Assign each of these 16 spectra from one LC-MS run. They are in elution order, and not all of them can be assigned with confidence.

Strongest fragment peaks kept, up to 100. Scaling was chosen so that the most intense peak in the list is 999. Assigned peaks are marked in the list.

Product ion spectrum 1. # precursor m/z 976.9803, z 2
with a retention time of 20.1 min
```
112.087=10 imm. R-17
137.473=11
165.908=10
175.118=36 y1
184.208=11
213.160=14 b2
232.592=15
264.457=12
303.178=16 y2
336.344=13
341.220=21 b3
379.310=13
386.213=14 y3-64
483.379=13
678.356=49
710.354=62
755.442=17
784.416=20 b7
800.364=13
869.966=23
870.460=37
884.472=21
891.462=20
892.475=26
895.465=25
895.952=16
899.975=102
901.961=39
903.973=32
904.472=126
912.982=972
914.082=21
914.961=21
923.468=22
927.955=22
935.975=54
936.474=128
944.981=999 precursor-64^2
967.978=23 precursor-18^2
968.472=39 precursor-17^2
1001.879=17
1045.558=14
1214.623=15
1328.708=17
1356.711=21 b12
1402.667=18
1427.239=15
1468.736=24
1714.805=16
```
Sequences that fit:
#1 VLQEGKETSVREM(ox)M(ox)QR: probable
Order not shown by the fragments: V1-L2, E4-E7, T8-E12

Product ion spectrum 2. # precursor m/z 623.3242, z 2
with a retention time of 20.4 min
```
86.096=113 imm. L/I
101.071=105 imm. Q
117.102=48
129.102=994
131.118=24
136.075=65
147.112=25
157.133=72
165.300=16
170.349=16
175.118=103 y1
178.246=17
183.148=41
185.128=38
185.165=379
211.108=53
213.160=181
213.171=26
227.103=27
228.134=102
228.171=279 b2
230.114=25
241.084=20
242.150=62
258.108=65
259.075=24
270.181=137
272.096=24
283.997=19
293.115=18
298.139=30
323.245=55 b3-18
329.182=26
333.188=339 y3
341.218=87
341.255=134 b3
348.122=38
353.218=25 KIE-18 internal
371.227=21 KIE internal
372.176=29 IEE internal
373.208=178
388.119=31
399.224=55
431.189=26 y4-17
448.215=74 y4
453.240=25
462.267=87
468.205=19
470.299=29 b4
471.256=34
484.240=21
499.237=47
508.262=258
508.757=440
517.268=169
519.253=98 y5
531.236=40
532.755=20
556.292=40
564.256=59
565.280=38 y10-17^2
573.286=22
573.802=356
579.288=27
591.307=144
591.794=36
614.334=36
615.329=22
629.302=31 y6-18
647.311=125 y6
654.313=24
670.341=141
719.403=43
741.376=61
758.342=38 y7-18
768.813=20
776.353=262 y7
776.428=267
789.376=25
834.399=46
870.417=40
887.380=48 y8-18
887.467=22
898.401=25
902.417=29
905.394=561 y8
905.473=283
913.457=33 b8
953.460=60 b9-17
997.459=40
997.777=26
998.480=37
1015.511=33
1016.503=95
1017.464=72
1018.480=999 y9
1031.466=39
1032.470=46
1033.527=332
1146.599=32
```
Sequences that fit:
#1 VKIEEQADGTR: secure
Order not shown by the fragments: V1-K2, G9-T10
Likely co-fragmented peptide: VLQEGKETSVR (2+), giving b2 213.160, b3 341.218, y4 462.267, y5 591.307, y6 719.403, y7 776.428, y8 905.473, y9 1033.527

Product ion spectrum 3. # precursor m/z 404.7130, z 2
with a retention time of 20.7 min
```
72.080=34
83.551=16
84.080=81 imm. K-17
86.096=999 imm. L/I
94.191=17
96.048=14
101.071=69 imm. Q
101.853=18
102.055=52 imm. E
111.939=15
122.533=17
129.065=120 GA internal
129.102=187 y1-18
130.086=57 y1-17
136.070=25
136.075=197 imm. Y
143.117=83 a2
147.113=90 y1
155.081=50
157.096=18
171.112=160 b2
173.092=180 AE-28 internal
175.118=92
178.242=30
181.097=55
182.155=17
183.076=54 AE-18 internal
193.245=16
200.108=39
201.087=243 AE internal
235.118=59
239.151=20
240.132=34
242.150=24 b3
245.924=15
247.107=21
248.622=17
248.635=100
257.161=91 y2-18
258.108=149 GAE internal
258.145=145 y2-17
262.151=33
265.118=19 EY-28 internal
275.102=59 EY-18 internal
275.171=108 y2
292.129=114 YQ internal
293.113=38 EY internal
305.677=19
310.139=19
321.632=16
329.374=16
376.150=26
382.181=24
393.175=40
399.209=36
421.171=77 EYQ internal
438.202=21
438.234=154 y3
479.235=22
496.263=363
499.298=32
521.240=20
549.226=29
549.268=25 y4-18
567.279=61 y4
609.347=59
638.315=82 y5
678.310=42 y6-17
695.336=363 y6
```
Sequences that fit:
#1 LGAEYQK: secure
Order not shown by the fragments: none

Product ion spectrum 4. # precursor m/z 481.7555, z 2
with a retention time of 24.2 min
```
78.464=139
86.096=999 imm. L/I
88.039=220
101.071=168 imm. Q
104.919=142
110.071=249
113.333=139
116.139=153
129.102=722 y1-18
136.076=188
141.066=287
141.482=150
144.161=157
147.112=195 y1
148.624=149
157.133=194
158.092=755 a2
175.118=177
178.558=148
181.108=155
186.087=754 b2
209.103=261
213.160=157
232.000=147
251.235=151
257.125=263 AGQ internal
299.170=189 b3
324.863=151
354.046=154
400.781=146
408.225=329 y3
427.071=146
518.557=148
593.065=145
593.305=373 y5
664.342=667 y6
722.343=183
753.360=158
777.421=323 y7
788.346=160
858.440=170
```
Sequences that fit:
#1 NAIAGQFNK: secure
Order not shown by the fragments: N1-A2, G5-Q6, F7-N8

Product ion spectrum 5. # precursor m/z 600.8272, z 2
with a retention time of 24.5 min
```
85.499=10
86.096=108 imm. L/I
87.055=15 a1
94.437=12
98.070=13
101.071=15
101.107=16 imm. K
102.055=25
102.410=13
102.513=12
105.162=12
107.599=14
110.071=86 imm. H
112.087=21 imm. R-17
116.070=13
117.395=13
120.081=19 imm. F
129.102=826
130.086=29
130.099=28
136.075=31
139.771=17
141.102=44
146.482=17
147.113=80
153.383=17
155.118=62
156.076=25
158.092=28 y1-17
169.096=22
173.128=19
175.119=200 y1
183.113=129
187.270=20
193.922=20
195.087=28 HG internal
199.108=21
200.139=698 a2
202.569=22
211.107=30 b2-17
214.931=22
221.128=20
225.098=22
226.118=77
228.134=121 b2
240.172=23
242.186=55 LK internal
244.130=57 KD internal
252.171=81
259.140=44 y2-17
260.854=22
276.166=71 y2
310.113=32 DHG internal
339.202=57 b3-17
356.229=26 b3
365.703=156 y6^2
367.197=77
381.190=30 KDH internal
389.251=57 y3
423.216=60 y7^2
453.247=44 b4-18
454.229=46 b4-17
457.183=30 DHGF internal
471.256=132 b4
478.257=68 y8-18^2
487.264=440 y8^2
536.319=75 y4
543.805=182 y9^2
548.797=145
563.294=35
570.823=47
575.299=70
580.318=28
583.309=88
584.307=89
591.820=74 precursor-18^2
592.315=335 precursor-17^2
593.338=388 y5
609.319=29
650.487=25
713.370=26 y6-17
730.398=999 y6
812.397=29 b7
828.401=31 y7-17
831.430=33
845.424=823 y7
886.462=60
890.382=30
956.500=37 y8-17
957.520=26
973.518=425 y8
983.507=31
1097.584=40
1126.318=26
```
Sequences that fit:
#1 NLKDHGFLTR: secure
Protein: Small ribosomal subunit protein uS9 (rpsI, A0A1P8JMN2)
Taxon: Prevotella intermedia
Order not shown by the fragments: none

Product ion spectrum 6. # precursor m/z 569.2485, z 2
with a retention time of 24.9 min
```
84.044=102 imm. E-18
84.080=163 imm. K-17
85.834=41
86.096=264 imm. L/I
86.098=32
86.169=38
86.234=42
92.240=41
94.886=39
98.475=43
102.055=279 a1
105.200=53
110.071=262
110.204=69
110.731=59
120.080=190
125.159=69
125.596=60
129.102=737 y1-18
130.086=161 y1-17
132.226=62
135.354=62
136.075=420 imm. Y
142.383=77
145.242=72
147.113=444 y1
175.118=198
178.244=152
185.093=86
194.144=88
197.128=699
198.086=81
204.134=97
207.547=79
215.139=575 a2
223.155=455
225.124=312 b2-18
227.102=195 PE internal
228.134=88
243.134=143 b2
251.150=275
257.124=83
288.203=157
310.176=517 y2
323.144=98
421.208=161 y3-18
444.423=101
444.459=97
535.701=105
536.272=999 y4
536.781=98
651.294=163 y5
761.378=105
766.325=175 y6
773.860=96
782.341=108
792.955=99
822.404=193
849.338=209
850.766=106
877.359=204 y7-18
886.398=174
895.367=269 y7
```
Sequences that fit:
#1 ELEDDPEYK: secure
Order not shown by the fragments: E1-L2, P6-E7

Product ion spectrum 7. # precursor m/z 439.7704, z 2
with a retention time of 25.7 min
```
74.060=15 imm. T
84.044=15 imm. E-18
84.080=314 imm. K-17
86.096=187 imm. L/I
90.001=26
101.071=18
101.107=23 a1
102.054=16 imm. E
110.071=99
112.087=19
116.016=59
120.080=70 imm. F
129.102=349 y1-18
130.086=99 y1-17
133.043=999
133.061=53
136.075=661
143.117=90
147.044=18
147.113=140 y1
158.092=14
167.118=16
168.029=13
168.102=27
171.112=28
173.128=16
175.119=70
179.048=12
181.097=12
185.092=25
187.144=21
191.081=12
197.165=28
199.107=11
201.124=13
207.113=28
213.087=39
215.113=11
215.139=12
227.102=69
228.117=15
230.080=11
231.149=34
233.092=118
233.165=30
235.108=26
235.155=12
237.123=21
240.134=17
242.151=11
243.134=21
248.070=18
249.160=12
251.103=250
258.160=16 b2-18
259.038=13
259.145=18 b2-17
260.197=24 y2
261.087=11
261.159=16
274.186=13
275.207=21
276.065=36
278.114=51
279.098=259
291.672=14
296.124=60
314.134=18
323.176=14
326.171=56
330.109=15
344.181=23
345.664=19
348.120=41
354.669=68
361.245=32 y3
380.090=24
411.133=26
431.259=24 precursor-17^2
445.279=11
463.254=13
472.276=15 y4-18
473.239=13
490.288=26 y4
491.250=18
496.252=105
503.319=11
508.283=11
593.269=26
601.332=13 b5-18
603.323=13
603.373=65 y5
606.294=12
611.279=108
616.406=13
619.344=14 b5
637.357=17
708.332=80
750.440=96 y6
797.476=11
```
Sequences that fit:
#1 KFIETLK: uncertain
#2 KFLETLK: uncertain
The sequence fits with Ile and with Leu.

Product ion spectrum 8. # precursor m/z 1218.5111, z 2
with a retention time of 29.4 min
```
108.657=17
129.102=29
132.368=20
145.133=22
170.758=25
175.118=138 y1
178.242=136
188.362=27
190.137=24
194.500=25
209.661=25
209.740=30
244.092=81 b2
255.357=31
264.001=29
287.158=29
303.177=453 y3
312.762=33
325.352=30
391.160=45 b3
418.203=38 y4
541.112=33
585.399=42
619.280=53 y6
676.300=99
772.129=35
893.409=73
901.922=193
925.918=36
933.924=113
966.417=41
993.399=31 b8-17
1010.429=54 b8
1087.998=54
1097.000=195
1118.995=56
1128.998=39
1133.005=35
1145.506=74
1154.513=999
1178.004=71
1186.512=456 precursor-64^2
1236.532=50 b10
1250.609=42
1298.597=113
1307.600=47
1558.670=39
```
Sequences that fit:
#1 DQFDQYGRPEVSM(ox)TM(ox)NSDGAR: probable
Order not shown by the fragments: D1-Q2, D4-R8, P9-E10, V11-M15, N16-S17, G19-A20

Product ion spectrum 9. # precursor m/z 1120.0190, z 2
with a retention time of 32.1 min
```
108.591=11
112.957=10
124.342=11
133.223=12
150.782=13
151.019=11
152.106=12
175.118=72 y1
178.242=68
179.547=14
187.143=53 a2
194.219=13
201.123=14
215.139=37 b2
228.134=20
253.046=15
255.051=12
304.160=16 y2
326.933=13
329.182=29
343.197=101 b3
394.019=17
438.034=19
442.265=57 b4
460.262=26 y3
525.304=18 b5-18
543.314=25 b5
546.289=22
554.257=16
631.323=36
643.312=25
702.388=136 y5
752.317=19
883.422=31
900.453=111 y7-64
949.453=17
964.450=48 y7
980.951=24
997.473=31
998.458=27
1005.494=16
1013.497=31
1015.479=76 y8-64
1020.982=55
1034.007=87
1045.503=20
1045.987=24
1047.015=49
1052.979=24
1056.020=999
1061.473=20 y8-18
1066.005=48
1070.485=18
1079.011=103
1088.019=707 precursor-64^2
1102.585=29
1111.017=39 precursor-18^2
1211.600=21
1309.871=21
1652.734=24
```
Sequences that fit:
#1 TIQVTGGQM(ox)LDDM(ox)DLERER: secure
Protein: Elongation factor 4 (lepA, A0A2D3L8F6)
Taxon: Prevotella intermedia
Order not shown by the fragments: T1-I2, G6-D12, M13-D14, L15-E16

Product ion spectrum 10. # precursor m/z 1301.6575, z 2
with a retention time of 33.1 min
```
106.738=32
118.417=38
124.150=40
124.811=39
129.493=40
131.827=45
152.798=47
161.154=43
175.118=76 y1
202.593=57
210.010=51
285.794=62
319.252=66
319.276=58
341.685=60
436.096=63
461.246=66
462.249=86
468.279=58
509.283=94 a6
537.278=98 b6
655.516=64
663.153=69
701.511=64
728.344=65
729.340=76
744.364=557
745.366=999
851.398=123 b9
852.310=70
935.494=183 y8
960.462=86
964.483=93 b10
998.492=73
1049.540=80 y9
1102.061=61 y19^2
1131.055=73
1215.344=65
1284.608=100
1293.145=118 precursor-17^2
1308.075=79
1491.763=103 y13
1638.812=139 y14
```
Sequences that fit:
#1 AASIGHANEIFGQEKNPTTYNLAR: probable
Order not shown by the fragments: A1-G5, A7-E9, G12-K15, P17-A23

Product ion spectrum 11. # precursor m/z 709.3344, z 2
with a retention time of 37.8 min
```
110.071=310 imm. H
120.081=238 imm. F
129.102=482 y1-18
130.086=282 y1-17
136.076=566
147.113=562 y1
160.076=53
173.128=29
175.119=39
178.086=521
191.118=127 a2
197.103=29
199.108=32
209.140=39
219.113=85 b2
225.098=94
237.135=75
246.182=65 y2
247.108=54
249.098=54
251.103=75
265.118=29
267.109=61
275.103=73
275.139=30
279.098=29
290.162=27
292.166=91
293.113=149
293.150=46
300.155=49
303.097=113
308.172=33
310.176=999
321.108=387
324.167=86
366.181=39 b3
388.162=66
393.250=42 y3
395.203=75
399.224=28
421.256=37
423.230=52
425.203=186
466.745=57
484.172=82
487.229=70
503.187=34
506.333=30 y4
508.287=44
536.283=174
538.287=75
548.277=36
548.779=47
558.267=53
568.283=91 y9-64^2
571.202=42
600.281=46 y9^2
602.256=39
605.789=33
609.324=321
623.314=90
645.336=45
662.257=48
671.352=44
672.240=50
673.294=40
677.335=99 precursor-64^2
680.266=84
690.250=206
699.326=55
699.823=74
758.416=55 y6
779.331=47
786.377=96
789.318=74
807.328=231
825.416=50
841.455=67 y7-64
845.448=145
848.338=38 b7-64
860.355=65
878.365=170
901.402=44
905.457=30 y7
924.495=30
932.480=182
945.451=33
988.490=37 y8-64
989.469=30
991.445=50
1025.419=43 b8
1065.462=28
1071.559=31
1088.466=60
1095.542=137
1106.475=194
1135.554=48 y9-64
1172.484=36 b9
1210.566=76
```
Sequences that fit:
#1 AFFM(ox)M(ox)HDLFVK: secure
Order not shown by the fragments: A1-F2, H6-D7

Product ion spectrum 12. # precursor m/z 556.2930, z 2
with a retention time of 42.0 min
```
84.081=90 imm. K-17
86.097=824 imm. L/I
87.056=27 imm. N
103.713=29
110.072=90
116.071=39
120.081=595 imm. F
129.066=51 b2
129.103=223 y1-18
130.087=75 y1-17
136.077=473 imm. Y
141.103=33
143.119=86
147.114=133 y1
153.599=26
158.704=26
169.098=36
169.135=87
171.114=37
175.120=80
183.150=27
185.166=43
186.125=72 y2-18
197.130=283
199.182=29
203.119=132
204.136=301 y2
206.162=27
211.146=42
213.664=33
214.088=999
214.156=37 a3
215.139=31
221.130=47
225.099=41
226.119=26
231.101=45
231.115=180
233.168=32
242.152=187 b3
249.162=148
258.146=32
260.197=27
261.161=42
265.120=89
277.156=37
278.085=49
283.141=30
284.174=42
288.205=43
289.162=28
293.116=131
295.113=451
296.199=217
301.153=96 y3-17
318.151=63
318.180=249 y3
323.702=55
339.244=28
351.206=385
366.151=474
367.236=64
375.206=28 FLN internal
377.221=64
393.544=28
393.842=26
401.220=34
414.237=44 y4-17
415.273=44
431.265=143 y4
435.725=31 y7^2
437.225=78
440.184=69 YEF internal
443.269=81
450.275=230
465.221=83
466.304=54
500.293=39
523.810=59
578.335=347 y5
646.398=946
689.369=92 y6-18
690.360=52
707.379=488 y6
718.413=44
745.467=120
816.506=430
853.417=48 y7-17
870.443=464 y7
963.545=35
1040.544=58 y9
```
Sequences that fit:
#1 AGLYEFLNGK: secure
Order not shown by the fragments: none
Likely co-fragmented peptide: FM(ox)AVPVVFGK (2+), giving b2 295.113, y3 351.206, b3 366.151, y4 450.275, b4 465.221, y6 646.398, y7 745.467, y8 816.506, y9 963.545

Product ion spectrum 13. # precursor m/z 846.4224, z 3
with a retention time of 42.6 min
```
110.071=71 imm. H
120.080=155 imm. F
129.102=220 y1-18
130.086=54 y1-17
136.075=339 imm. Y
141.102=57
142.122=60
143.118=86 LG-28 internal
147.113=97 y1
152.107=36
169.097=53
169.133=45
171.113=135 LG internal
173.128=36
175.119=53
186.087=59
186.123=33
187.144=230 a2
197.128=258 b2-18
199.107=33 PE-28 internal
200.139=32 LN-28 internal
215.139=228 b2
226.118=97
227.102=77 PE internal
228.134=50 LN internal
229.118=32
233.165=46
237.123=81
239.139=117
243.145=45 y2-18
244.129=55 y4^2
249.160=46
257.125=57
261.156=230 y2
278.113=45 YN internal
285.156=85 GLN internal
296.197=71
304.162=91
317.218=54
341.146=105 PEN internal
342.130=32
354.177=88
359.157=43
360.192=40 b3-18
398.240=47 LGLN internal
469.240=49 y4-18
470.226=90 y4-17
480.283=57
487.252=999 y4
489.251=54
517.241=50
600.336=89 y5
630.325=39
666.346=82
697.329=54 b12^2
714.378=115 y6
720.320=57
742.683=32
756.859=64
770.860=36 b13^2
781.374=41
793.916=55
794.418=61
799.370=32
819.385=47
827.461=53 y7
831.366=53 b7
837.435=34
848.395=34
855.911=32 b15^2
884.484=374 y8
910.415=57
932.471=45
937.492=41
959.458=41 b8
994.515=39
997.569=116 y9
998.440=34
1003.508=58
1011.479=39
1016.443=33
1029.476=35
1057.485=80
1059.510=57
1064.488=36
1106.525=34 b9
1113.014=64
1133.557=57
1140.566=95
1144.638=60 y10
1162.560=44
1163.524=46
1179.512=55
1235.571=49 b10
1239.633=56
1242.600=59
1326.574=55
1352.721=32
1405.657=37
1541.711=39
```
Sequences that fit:
#1 LTYNDSHKFESAFLGLNIPENK: probable
Protein: Phosphoribosylformylglycinamidine synthase (purL, A0A2G8IAN7)
Taxon: Prevotella intermedia
Order not shown by the fragments: L1-T2, Y3-H7, S11-A12, P19-E20

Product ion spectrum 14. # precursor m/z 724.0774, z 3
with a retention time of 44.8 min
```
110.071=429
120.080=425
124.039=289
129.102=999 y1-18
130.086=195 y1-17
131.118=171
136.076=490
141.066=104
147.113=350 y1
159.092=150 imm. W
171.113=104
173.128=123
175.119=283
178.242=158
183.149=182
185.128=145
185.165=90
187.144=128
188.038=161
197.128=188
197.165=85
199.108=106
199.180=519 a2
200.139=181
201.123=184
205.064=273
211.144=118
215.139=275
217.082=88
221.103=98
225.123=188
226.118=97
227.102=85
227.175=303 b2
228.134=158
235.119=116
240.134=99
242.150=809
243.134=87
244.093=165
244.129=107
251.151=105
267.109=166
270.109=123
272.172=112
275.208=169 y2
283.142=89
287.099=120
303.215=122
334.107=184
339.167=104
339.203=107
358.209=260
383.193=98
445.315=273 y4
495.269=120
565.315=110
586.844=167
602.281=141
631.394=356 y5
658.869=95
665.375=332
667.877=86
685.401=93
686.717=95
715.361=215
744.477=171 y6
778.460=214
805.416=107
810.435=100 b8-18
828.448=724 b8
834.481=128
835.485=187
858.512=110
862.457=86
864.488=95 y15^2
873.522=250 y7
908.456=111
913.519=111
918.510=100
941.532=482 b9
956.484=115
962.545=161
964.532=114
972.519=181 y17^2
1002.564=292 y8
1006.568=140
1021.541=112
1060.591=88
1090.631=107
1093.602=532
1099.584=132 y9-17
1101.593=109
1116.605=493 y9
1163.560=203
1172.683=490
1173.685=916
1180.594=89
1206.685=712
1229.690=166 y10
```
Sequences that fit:
#1 LLTDKGAEILNEEIWGLKK: secure
Protein: Small ribosomal subunit protein bS6 (rpsF, A0A0H5BL28)
Taxon: Prevotella intermedia
Order not shown by the fragments: T3-D4, K5-E8, G16-L17
Likely co-fragmented peptide: IQISDLLGIHPNK (2+), giving b2 242.150, y3 358.209, y4 495.269, y6 665.375, y7 778.460, y9 1006.568, b10 1090.631, y10 1093.602, y11 1206.685

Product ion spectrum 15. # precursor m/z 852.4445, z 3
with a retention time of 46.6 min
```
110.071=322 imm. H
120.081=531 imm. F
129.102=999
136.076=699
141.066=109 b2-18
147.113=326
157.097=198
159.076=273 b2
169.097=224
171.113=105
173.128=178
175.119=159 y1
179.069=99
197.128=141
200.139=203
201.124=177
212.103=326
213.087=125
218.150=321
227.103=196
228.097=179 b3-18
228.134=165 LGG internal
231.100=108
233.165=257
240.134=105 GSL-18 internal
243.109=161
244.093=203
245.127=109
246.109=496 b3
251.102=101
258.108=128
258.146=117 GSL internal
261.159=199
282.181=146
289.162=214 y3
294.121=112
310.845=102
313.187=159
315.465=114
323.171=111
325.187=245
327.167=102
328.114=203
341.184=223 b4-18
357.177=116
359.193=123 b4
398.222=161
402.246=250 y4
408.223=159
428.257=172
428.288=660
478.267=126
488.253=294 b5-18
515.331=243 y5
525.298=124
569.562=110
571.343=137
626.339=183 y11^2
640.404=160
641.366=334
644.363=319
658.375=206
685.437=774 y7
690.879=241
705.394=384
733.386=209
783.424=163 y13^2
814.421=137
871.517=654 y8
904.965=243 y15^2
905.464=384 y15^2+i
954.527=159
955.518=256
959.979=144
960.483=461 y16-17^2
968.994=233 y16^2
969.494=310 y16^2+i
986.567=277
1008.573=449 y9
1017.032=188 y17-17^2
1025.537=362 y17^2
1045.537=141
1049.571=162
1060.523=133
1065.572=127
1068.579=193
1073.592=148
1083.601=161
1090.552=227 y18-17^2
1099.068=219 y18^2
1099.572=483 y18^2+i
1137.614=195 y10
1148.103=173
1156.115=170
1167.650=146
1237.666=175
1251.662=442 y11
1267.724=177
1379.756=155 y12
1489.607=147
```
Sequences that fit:
#1 TGSLFLQNEWKNEHWGILLGGR: secure
Order not shown by the fragments: T1-G2, N8-E9, G16-I17

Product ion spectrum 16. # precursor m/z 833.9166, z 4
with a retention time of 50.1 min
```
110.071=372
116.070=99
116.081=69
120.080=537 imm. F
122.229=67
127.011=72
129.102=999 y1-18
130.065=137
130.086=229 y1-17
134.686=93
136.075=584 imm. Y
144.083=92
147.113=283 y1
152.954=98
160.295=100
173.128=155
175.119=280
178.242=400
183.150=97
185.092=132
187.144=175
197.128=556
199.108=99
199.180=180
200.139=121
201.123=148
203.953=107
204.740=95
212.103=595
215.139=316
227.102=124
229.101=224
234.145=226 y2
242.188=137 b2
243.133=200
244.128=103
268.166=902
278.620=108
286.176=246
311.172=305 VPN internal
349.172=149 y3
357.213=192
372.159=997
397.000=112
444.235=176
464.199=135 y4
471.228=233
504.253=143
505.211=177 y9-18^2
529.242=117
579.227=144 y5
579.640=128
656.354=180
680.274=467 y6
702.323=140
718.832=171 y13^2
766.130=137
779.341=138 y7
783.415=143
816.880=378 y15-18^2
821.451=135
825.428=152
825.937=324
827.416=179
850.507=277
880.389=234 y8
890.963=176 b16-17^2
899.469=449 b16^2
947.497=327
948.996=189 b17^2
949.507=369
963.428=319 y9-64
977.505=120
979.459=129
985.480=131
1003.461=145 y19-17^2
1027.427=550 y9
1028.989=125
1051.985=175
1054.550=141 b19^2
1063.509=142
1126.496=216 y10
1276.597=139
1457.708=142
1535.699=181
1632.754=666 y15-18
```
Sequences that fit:
#1 IKVTFEYKSDVLGTTDVPNVVM(ox)TVTDDDSK: probable
Protein: DUF4595 domain-containing protein (CTM50_11115, A0A2D3NDL1)
Taxon: Prevotella intermedia
Order not shown by the fragments: I1-K2, V3-D16, P18-N19

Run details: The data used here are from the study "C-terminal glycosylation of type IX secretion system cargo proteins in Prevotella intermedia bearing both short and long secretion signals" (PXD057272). Sampled organism(s): Prevotella intermedia ATCC 25611 = DSM 20706. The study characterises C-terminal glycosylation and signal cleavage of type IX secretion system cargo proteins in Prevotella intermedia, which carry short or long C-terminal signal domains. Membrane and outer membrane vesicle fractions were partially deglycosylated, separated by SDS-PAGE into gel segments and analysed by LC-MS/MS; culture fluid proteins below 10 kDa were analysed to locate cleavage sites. Sample details: strain: ATCC 25611; medium: brain-heart infusion and tryptic soy broth with hemin, vitamin K and cysteine; time: 24 h growth. Digested with trypsin. Acquisition was done on Orbitrap Fusion Lumos.